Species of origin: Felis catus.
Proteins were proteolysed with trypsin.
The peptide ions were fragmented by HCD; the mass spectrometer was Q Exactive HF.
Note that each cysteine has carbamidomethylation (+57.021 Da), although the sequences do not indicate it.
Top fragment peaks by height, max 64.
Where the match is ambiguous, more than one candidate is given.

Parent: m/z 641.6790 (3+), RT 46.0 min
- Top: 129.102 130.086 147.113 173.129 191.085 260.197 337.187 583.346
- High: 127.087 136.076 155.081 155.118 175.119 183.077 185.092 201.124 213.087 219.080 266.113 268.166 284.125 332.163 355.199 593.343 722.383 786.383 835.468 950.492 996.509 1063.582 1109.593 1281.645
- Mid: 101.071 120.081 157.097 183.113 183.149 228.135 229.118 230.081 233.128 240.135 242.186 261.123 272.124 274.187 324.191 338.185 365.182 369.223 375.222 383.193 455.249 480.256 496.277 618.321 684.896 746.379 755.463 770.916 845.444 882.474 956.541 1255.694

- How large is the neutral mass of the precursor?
  1922.015 Da, obtained as 3 × (m/z − 1.00728).

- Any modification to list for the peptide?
  Yes, it carries cyclisation to pyroglutamate on the N-terminus.

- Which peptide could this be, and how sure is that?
    [Gln->pyro-Glu]-QATVGDINTERPGLLDLK 0.99

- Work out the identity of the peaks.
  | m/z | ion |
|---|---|
| 101.071 | imm. Q |
| 129.102 | y1-H2O |
| 130.086 | y1-NH3 |
| 147.113 | y1 |
| 155.081 | a2 |
| 183.077 | b2 |
| 242.186 | y2-H2O |
| 260.197 | y2 |
| 266.113 | b3-H2O |
| 268.166 | internal PGL |
| 272.124 | internal VGD |
| 284.125 | b3 |
| 355.199 | a4 |
| 365.182 | b4-H2O |
| 375.222 | y3 |
| 383.193 | b4 |
| 496.277 | internal PGLLD |
| 684.896 | y12²⁺ |
| 755.463 | y7 |
| 770.916 | y14²⁺ |
| 1255.694 | y11 |
Likely interfering peptide: M[Oxidation]ALDIEIAAYR (2+), giving y1 175.119, b2 219.080, b3 332.163, y4 480.256, y5 593.343, y6 722.383, y7 835.468, y8 950.492, y9 1063.582